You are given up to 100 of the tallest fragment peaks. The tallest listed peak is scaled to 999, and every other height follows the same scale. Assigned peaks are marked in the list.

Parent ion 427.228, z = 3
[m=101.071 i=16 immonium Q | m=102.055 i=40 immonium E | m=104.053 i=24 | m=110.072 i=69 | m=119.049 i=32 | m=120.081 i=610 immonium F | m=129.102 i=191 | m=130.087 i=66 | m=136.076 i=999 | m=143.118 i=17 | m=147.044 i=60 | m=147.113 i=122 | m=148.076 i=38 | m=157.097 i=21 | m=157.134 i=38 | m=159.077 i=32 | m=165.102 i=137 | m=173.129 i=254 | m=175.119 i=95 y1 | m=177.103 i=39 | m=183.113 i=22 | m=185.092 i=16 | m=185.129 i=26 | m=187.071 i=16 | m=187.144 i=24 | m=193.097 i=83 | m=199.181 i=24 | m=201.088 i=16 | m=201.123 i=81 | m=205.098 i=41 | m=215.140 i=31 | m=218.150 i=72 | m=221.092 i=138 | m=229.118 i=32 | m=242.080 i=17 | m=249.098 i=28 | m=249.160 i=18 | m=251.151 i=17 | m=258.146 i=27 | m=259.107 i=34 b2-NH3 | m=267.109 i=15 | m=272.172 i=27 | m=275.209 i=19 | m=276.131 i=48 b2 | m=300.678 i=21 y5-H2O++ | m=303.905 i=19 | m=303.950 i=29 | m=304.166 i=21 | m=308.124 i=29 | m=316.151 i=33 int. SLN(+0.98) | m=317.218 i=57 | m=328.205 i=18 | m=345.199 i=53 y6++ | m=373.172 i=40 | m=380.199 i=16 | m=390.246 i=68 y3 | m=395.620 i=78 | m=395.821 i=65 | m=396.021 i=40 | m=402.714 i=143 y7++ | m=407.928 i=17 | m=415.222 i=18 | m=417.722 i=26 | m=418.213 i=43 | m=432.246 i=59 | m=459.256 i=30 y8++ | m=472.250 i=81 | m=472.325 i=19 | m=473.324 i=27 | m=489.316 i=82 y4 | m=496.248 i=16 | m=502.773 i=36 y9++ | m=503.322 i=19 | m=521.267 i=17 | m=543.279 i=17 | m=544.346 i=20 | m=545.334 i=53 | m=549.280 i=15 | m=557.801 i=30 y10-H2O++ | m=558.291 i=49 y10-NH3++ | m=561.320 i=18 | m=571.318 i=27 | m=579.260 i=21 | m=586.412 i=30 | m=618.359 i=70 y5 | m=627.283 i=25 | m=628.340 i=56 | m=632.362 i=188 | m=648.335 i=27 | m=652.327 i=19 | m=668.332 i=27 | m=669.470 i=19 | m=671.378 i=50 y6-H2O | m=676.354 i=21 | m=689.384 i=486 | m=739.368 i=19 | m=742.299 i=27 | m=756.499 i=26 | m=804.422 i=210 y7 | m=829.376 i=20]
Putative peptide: FQSLN(+0.98)AEVSKR
Match probability: 99%
Could also be: n/a
PTMs: deamidation on N5 | Formula: C55H90N16O19 | Explained intensity: 26% | Bonds covered: 8 of 10 | Protein: Leukocyte elastase inhibitor A (Serpinb1a, Q9D154) | Location: 70-80 | Taxon: Mus musculus | Order not shown by the fragments: F1-Q2, S9-K10

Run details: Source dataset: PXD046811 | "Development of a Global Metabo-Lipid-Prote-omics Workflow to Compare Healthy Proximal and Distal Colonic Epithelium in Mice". The sample was sourced from Mus musculus. Conditions of this sample: genotype: wild type; health: healthy. Digestion protease: trypsin. The mass spectrometer used was Q Exactive HF-X, with HCD as the fragmentation method.